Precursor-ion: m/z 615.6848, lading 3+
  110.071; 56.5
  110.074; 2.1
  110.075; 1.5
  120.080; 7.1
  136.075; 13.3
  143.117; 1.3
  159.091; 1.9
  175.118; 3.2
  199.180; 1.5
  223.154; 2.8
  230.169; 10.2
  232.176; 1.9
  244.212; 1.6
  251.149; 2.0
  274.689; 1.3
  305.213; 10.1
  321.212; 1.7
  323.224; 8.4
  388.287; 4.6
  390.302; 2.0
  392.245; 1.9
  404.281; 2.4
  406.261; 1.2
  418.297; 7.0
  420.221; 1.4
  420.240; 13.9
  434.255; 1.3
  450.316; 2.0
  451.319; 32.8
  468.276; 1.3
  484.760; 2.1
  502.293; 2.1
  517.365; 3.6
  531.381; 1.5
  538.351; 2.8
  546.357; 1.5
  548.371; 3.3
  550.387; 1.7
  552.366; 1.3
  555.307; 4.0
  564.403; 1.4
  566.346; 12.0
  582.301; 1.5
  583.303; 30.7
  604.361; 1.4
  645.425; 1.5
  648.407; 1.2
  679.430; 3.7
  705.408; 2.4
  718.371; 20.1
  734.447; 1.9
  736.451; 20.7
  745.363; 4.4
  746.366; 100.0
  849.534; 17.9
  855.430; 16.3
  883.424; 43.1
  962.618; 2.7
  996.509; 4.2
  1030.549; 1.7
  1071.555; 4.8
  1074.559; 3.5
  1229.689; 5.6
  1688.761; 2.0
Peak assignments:
mz,ion
451.319,y1
566.346,y2
679.430,y3
736.451,y4
849.534,y5
962.618,y6
420.240,b1
583.303,b2
746.366,b3
883.424,b4
996.509,b5
392.245,a1
718.371,a3
855.430,a4
223.154,internal HI-28
251.149,internal HI
110.071,immonium H
136.075,immonium Y
305.213,whole tag
Peptide: [TMTpro]-DYYHILGIDK[TMTpro]
P(correct): 0.99
Modifications: a TMTpro tag on the N-terminus and a TMTpro tag on K10
Molecular formula: C74[13C]14H135N15[15N]4O23
Error: -0.2 ppm
Cleavages seen: 9 of 9
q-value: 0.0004
Source protein: DnaJ homolog subfamily B member 4 (Dnajb4, Q9D832)
Stretches of unproven order: none

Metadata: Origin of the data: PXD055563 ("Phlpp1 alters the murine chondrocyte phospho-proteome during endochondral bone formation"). Species: Mus musculus. Recorded for this sample: material: chondrocytes; extract: total protein (unenriched); fraction: 11. Digested with trypsin. Spectrometer: Orbitrap Fusion Lumos.